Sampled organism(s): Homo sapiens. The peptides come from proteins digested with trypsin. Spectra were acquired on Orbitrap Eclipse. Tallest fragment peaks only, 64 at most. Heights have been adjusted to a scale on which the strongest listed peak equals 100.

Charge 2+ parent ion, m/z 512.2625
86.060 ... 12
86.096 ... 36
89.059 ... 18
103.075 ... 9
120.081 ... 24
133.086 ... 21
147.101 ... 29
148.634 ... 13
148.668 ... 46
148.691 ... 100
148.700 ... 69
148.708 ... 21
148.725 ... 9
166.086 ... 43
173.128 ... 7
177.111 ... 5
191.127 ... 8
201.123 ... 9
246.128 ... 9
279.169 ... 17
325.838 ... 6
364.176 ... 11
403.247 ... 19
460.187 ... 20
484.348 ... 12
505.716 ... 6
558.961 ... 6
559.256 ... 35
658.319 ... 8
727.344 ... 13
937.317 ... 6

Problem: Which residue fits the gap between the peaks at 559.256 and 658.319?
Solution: The residue mass of valine (V) is 99.068, which matches the gap of 99.063.

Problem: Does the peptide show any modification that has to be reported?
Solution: Yes; carbamidomethylation on C1.

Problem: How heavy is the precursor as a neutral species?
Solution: Computed: 1022.510 Da. Method: (m/z − 1.00728) × 2.

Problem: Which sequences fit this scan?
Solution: C(cam)IADVVSLF
Reliability: 0.99

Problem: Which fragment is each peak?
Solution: 86.096 [immonium L/I], 120.081 [immonium F], 166.086 [y1], 246.128 [a2], 279.169 [y2], 460.187 [b4], 559.256 [b5], 658.319 [b6], 727.344 [b7-H2O]